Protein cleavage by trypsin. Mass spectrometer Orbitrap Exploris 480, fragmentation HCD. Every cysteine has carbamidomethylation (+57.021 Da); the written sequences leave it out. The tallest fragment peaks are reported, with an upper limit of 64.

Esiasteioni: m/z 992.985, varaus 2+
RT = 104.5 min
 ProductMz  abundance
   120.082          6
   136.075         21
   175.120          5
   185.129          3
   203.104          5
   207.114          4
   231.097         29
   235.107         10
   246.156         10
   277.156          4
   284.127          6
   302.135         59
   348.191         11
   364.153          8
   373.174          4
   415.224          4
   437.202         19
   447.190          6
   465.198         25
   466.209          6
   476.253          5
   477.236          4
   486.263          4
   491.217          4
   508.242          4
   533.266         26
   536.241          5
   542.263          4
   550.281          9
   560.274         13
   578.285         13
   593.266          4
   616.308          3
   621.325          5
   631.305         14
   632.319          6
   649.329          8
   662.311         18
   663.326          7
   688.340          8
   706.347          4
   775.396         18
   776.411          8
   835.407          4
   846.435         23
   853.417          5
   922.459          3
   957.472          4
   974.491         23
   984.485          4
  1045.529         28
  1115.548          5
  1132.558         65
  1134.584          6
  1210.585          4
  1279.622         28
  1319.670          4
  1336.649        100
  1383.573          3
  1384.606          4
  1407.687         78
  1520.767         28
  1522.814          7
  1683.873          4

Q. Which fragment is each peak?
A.
175.120  y1
246.156  y2
476.253  y4
533.266  y5
662.311  y6
775.396  y7
846.435  y8
974.491  y9
1045.529  y10
1132.558  y11
1279.622  y12
1336.649  y13
1407.687  y14
1520.767  y15
231.097  b2
302.135  b3
465.198  b4
578.285  b5
649.329  b6
706.347  b7
853.417  b8
1210.585  b12
957.472  y9-17
1115.548  y11-17
284.127  b3-18
447.190  b4-18
560.274  b5-18
631.305  b6-18
688.340  b7-18
835.407  b8-18
203.104  a2
437.202  a4
621.325  a6
984.485  precursor-17(2+)
185.129  internal LA
207.114  internal AY-28
235.107  internal AY
277.156  internal YL
348.191  internal AYL
364.153  internal EAY
477.236  internal EAYL
120.082  imm F
136.075  imm Y

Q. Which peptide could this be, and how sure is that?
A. TEAYLAGFSAQALEGTEAR (near certain)